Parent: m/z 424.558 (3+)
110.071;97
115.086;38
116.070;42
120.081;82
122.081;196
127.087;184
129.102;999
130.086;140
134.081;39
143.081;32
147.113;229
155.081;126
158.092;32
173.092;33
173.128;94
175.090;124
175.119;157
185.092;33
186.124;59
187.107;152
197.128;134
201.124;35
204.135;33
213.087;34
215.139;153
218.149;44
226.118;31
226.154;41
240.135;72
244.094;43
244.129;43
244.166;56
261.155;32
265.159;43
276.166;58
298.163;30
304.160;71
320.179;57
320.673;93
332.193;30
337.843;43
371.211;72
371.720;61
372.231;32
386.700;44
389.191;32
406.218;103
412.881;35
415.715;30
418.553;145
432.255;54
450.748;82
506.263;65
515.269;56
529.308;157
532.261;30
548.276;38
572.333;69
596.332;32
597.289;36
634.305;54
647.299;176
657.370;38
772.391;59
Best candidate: ELEKDQPKER
Match confidence: near certain
Modified residues: none
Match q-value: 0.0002
Observed mass: 1270.652 Da
Peaks accounted for:
y1	175.119
y2	304.160
y3	432.255
y4	529.308
y4++	265.159
y5	657.370
y6	772.391
y6++	386.700
y7++	450.748
y8++	515.269
y1-NH3	158.092
y5-H2O++	320.179
y5-NH3++	320.673
y8-H2O++	506.263
b5-H2O	597.289
a2	215.139
p-H2O+++	418.553

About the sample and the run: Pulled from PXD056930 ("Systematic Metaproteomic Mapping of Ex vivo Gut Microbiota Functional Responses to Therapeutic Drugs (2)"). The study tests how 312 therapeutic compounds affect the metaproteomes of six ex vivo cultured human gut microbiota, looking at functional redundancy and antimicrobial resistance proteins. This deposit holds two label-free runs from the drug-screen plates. The sample: organism: human gut metagenome; material: feces (ex vivo cultured gut microbiota). Digestion protease: trypsin. The fragmentation method was HCD, and the measurements were made on Orbitrap Exploris 480.